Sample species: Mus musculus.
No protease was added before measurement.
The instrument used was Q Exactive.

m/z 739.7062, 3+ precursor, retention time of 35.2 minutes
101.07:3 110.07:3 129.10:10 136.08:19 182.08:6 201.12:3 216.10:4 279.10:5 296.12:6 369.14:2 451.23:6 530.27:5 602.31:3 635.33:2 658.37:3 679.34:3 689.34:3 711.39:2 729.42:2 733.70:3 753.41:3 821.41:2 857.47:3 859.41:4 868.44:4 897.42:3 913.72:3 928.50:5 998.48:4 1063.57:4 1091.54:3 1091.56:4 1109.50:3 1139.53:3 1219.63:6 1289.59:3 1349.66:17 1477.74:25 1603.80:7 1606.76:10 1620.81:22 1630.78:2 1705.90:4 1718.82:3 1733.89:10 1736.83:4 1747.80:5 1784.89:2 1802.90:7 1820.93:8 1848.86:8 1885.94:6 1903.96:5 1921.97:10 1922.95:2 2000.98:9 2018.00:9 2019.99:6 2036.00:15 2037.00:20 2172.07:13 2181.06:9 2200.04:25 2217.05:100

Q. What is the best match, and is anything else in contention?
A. ERIMKAQAYQTGKDISTNY
Confidence: 0.99
Competing matches: -

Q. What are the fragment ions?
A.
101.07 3 unassigned
110.07 3 unassigned
129.10 10 unassigned
136.08 19 imm(Y)
182.08 6 y1
201.12 3 unassigned
216.10 4 unassigned
279.10 5 y2-NH3
296.12 6 y2
369.14 2 unassigned
451.23 6 unassigned
530.27 5 b4
602.31 3 unassigned
635.33 2 unassigned
658.37 3 b5
679.34 3 unassigned
689.34 3 b12 2+
711.39 2 b6-H2O
729.42 2 b6
733.70 3 p-H2O 3+
753.41 3 b13 2+
821.41 2 unassigned
857.47 3 b7
859.41 4 unassigned
868.44 4 unassigned
897.42 3 y8
913.72 3 unassigned
928.50 5 b8
998.48 4 y9
1063.57 4 a9
1091.54 3 unassigned
1091.56 4 b9
1109.50 3 y10-NH3
1139.53 3 unassigned
1219.63 6 b10
1289.59 3 y11
1349.66 17 unassigned
1477.74 25 unassigned
1603.80 7 b14-NH3
1606.76 10 unassigned
1620.81 22 b14
1630.78 2 unassigned
1705.90 4 a15
1718.82 3 unassigned
1733.89 10 b15
1736.83 4 unassigned
1747.80 5 unassigned
1784.89 2 unassigned
1802.90 7 b16-H2O
1820.93 8 b16
1848.86 8 unassigned
1885.94 6 unassigned
1903.96 5 b17-H2O
1921.97 10 b17
1922.95 2 unassigned
2000.98 9 unassigned
2018.00 9 b18-H2O
2019.99 6 unassigned
2036.00 15 b18
2037.00 20 b18 isotope
2172.07 13 unassigned
2181.06 9 unassigned
2200.04 25 unassigned
2217.05 100 unassigned

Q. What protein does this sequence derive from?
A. Endoplasmin (Hsp90b1, P08113), residues 659 to 677.